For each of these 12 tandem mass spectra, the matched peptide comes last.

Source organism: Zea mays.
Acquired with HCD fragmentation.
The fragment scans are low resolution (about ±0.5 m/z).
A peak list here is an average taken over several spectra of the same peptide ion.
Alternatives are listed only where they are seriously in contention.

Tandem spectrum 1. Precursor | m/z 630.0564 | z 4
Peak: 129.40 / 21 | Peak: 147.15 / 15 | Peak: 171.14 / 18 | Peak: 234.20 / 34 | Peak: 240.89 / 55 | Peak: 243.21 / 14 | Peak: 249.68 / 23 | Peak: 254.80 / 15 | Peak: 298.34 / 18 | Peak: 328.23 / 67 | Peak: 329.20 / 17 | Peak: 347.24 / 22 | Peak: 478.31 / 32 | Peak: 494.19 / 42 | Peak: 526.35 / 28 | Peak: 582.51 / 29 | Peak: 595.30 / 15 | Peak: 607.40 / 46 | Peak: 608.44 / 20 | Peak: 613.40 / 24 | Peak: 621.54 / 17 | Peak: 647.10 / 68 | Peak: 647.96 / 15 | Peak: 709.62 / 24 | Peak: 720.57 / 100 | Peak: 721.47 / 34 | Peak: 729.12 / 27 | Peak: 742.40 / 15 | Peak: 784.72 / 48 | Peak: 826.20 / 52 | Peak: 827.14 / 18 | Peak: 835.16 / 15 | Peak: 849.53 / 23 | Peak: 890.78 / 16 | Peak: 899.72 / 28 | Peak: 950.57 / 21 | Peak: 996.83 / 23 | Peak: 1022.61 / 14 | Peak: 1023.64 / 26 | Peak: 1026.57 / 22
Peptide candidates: {"RGNPTSEQGVHEFQTEIEMLSK": "99%"}
Elemental formula: C106H169N31O38S
Explained intensity: 64%
Order not shown by the fragments: R1-N3, P4-T5, Q8-V10, F13-Q14
What each peak is: 720.57 b13^2+ or y6, 647.10 b12^2+, 328.23 b3, 826.20 b15-H2O^2+, 784.72 b14^2+, 607.40 y5, 234.20 y2, 478.31 y4, 582.51 b11^2+, 899.72 b16^2+, 526.35 b5, 613.40 b6, 849.53 y7, 996.83 y17^2+, 347.24 y3, 1026.57 b10, 950.57 y8, 608.44 y5 isotope, 595.30 b6-H2O, 742.40 b7, 835.16 b15^2+, 147.15 y1

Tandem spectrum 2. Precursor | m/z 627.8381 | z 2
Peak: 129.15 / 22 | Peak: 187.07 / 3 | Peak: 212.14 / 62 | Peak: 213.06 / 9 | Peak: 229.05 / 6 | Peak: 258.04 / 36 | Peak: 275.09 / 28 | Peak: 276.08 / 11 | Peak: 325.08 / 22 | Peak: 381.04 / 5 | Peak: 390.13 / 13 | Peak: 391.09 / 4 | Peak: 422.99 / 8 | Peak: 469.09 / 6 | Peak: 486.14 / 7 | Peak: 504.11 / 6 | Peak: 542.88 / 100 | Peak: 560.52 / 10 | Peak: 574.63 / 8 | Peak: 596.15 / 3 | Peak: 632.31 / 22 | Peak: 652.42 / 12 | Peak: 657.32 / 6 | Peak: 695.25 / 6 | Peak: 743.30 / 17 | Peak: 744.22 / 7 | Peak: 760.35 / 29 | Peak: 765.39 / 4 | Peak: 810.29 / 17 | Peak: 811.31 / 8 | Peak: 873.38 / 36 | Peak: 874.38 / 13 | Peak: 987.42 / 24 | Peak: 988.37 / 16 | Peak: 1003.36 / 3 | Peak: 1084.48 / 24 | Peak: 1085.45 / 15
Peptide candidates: {"VAPNIQELDQK": "99%"}
Elemental formula: C54H91N15O19
Explained intensity: 62%
Order not shown by the fragments: V1-A2, E7-L8, Q10-K11
What each peak is: 542.88 y9^2+, 258.04 y2-NH3, 873.38 y7, 760.35 y6, 275.09 y2, 1084.48 y9, 987.42 y8, 632.31 y5, 743.30 y6-NH3, 988.37 y8 isotope, 1085.45 y9 isotope, 390.13 y3, 874.38 y7 isotope, 744.22 y6-NH3 isotope, 486.14 y4-NH3, 391.09 y3 isotope

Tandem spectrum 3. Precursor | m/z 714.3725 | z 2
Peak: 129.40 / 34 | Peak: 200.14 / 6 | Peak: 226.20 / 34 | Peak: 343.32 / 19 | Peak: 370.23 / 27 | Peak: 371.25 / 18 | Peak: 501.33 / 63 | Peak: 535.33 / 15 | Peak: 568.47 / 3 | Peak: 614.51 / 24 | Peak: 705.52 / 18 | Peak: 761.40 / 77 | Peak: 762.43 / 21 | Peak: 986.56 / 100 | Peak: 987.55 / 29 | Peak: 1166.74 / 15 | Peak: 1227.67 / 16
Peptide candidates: {"SLGLAPKPEASDDK": "90%"}
Elemental formula: C61H102N16O23
Explained intensity: 68%
Order not shown by the fragments: S1-L2, G3-L4, P6-K7, P8-E9, A10-D12, D13-K14
What each peak is: 986.56 y9, 761.40 y7, 987.55 y9 isotope, 614.51 y12^2+, 762.43 y7 isotope, 343.32 a4, 705.52 p-H2O^2+, 371.25 b4, 1227.67 y12, 535.33 y5, 1166.74 b12

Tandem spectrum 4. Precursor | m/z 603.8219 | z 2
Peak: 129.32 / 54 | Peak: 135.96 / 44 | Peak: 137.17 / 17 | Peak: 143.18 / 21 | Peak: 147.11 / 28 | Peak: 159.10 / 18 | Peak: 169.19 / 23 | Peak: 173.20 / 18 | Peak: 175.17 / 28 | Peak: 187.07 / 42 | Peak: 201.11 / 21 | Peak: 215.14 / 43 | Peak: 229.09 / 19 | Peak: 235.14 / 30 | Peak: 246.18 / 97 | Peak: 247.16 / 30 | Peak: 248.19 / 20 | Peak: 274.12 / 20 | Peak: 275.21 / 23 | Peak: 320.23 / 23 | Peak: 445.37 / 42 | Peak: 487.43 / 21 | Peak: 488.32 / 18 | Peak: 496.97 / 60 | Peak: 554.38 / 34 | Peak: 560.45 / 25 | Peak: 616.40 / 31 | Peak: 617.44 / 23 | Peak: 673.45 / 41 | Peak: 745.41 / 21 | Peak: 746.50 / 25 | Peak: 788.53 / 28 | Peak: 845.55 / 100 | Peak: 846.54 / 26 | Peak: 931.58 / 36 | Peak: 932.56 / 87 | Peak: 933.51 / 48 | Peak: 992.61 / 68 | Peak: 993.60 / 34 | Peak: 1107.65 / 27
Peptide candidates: {"VDFGDIDGLKK": "99%"}
Elemental formula: C54H87N13O18
Explained intensity: 53%
Order not shown by the fragments: G8-L9
What each peak is: 845.55 y8, 932.56 b9, 992.61 y9, 496.97 y9^2+, 933.51 b9 isotope, 215.14 b2, 445.37 y4, 187.07 a2, 673.45 y6, 554.38 y10^2+, 993.60 y9 isotope, 147.11 y1, 788.53 y7, 1107.65 y10, 846.54 y8 isotope, 560.45 y5, 275.21 y2

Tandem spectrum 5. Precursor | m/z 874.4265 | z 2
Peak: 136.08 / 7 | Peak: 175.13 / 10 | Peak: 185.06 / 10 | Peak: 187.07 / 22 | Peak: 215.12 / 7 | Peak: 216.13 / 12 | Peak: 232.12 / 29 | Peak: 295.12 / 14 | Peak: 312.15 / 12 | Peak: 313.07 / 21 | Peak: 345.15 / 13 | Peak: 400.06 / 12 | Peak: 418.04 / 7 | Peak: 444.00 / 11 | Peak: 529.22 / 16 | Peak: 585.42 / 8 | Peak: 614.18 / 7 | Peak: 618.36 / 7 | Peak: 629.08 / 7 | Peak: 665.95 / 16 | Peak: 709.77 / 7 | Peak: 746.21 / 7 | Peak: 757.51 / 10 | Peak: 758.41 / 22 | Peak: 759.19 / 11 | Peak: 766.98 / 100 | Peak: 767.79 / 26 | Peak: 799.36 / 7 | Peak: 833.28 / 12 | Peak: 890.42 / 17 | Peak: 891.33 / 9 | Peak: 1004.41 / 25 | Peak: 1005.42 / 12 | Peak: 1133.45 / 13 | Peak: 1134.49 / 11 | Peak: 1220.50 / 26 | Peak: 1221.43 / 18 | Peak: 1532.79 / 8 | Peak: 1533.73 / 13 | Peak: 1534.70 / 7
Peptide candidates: {"TLPSQSEN[+0.9840]GSQSSVIGR": "90%", "TLPSQ[+0.9840]SENGSQSSVIGR": "5%"}
Elemental formula: C70H118N22O30
Explained intensity: 55%
Order not shown by the fragments: T1-L2, S4-S6, S12-V14
What each peak is under the best match: 766.98 y15^2+, 232.12 y2, 187.07 a2, 758.41 y15-H2O^2+, 890.42 y9, 295.12 b3-NH3, 1533.73 y15, 345.15 y3, 312.15 b3, 1005.42 y10, 833.28 y8, 1134.49 y11, 175.13 y1, 891.33 y9 isotope, 614.18 b6, 215.12 b2, 746.21 y7, 1534.70 y15 isotope, 709.77 y14-H2O^2+, 618.36 y6

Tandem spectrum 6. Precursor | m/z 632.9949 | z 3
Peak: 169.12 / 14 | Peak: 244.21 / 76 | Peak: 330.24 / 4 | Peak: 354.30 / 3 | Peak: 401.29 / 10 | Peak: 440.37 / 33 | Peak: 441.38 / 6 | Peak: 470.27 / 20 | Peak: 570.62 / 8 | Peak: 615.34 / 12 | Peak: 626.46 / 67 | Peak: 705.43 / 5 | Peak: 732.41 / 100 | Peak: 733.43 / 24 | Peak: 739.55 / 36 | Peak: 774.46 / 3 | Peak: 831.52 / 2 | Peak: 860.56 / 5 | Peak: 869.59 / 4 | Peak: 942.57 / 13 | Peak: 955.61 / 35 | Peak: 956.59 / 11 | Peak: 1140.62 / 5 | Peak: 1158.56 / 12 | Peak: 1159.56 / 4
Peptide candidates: {"SSSHAYVPLSELGEPVPK": "90%"}
Elemental formula: C85H133N21O28
Explained intensity: 89%
Order not shown by the fragments: S1-A5, Y6-V7, P8-L9, S10-E11, G13-E14, P15-V16, P17-K18
What each peak is: 732.41 b7, 244.21 y2, 626.46 y6, 739.55 y7, 955.61 y9, 440.37 y4, 733.43 b7 isotope, 470.27 b5, 942.57 b9, 1158.56 b11, 615.34 b6-H2O, 956.59 y9 isotope, 441.38 y4 isotope, 1140.62 b11-H2O, 705.43 y13-H2O^2+, 1159.56 b11 isotope

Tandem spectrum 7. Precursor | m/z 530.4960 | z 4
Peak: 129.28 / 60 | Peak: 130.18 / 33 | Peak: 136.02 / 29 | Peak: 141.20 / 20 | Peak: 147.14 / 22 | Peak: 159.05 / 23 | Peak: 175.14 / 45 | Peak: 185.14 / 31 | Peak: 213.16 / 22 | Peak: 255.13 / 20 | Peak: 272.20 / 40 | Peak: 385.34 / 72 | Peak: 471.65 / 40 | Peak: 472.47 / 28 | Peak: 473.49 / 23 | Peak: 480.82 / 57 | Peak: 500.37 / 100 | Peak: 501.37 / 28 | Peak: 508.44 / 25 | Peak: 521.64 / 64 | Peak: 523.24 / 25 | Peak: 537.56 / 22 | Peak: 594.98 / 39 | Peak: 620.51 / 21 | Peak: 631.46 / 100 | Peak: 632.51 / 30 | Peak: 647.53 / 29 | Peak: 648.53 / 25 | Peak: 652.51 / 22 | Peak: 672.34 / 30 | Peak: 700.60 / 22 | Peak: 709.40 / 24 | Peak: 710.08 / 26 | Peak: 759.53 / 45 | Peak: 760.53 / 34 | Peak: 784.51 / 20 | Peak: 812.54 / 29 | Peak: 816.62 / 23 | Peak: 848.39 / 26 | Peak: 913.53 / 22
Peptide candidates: {"SPAHHAASGSGLDDGGAMDLPR": "99%"}
Elemental formula: C86H135N29O32S
Explained intensity: 53%
Order not shown by the fragments: S1-P2, A3-G11, D14-G16
What each peak is: 500.37 y4, 631.46 y5, 385.34 y3, 480.82 b11^2+, 759.53 y7 or b8, 175.14 y1, 272.20 y2, 594.98 b13^2+, 185.14 b2, 632.51 y5 isotope, 501.37 y4 isotope, 709.40 b16^2+, 816.62 y8 or b9, 700.60 b16-H2O^2+, 652.51 y13^2+ or b14^2+, 537.56 b12^2+, 913.53 y9-H2O, 255.13 y2-NH3

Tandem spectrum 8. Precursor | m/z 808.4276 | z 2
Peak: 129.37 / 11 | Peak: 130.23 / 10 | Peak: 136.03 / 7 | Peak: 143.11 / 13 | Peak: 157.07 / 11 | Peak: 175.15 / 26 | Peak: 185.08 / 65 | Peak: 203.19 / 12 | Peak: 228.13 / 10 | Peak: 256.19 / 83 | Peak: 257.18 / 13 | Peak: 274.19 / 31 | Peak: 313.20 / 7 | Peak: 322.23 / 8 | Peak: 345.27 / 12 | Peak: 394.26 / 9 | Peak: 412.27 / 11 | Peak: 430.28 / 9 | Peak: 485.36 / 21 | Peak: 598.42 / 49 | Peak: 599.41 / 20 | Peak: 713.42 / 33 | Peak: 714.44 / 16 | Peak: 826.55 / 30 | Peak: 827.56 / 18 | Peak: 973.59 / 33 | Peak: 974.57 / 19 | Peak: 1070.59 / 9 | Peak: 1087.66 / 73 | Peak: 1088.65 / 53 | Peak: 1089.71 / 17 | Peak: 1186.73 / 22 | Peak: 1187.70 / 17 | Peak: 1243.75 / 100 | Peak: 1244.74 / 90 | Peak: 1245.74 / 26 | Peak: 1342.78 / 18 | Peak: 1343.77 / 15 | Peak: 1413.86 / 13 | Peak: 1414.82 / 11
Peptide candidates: {"TTAVGVNFIDIYFR": "99%"}
Elemental formula: C76H114N18O21
Explained intensity: 88%
Order not shown by the fragments: F13-R14
What each peak is: 1243.75 y10, 1244.74 y10 isotope, 256.19 b3-H2O, 1087.66 y8, 185.08 b2-H2O, 1088.65 y8 isotope, 598.42 y4, 973.59 y7, 713.42 y5, 274.19 b3, 826.55 y6, 175.15 y1 or a2, 1186.73 y9, 485.36 y3, 599.41 y4 isotope, 974.57 y7 isotope, 827.56 y6 isotope, 1342.78 y11, 1187.70 y9 isotope, 714.44 y5 isotope, 1343.77 y11 isotope, 1413.86 y12, 203.19 b2, 345.27 a4, 412.27 b5-H2O, 1414.82 y12 isotope, 430.28 b5, 1070.59 y8-NH3, 322.23 y2, 136.03 Imm-Y

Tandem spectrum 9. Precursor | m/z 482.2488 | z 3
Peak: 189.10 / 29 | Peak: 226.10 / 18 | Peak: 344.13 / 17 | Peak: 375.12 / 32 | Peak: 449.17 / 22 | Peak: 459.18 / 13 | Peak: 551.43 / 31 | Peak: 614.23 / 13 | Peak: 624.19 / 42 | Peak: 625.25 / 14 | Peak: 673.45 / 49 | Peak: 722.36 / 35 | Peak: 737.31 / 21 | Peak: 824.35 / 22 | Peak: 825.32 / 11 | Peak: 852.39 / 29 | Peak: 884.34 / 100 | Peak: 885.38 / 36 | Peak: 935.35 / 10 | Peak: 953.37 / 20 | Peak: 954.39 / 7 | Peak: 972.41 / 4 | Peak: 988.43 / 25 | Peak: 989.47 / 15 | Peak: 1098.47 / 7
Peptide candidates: {"VEDIHEISFIDK": "90%"}
Elemental formula: C65H101N15O22
Explained intensity: 36%
Order not shown by the fragments: E2-D3, H5-E6, I7-F9, I10-K12
What each peak is: 673.45 y11^2+, 722.36 y6, 375.12 y3, 551.43 y9^2+, 988.43 y8, 449.17 y11^3+, 344.13 b3, 989.47 y8 isotope

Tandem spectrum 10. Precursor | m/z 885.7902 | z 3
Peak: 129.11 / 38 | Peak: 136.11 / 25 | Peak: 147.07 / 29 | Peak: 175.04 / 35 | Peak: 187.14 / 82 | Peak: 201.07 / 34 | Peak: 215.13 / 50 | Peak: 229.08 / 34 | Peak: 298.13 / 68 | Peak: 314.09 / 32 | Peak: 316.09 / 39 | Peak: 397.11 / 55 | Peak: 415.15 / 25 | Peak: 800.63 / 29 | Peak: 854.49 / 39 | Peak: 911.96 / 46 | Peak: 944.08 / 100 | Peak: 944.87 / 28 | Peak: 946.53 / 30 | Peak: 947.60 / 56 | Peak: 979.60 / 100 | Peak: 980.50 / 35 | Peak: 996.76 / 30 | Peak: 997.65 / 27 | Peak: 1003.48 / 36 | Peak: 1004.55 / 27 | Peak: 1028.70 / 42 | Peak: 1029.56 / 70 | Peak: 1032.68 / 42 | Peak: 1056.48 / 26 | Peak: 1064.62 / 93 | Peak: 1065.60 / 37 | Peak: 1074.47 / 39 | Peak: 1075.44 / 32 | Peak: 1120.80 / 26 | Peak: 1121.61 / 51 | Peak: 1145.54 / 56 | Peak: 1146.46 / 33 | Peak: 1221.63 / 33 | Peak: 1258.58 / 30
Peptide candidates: {"TITVLAVAN[+0.9840]GDM[+15.9949]GHLAAGHYSLGTIR": "99%"}
Elemental formula: C115H187N33O37S
Explained intensity: 59%
Order not shown by the fragments: T1-I2, N9-D11, M12-H14, H19-I25
What each peak is: 979.60 y19^2+, 944.08 y18^2+, 1064.62 y21^2+, 187.14 a2, 298.13 b3-H2O, 1145.54 y11, 215.13 b2, 1028.70 y20^2+, 316.09 b3, 1074.47 y10, 1003.48 y9, 175.04 y1, 1146.46 y11 isotope, 1075.44 y10 isotope, 1258.58 y12, 946.53 y8, 800.63 y15^2+, 1004.55 y9 isotope, 1056.48 b11, 1120.80 y22^2+, 136.11 Imm-Y, 415.15 b4

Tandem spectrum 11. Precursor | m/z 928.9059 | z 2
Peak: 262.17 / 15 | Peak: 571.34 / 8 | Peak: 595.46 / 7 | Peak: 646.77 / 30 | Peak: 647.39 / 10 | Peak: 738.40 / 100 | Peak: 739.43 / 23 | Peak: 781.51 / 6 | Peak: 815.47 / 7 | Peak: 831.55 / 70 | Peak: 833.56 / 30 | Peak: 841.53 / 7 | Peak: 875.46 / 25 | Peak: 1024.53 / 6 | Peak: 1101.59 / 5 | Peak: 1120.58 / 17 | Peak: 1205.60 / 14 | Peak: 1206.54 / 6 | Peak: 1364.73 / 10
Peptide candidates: {"RESYSDHGGSESVFGDK": "90%"}
Elemental formula: C77H113N23O31
Explained intensity: 58%
Order not shown by the fragments: R1-D6, G8-S10, V13-G15, D16-K17
What each peak is: 738.40 b6, 646.77 b12^2+, 875.46 b7, 739.43 b6 isotope, 262.17 y2, 1205.60 b11, 595.46 a5, 1206.54 b11 isotope, 781.51 y7, 1101.59 y11-H2O

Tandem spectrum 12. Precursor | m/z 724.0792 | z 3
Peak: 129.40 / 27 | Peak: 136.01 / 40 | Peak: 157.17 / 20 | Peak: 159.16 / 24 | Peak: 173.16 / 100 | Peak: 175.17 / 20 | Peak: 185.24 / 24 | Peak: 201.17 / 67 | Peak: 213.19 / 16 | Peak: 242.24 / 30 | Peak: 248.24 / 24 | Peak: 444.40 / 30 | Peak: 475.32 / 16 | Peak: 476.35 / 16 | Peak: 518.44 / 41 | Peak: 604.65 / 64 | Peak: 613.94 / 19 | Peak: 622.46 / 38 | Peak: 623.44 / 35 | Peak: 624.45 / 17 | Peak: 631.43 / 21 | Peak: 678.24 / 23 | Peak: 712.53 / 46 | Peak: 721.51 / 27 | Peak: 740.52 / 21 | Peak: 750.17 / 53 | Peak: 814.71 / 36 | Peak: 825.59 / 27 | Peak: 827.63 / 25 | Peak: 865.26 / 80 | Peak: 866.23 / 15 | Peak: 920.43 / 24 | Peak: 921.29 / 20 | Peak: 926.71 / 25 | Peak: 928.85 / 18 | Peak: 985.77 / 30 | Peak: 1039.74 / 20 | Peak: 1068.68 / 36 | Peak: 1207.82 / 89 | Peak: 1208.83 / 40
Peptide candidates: {"TVLQTEGSFPALVNRLPVTK": "99%"}
Elemental formula: C98H164N26O29
Explained intensity: 59%
Order not shown by the fragments: T1-V2, L3-Q4, P10-A11, N14-L16, P17-V18, T19-K20
What each peak is: 173.16 a2, 1207.82 y11, 865.26 y16^2+, 201.17 b2, 604.65 y11^2+, 750.17 y14^2+, 712.53 y13-H2O^2+ or b7-NH3, 1208.83 y11 isotope, 814.71 y15^2+, 444.40 y4, 985.77 y18^2+, 721.51 y13^2+, 926.71 y8, 827.63 y7, 248.24 y2, 678.24 y12^2+, 1039.74 y9, 613.94 b12-H2O^2+ or y17-H2O^3+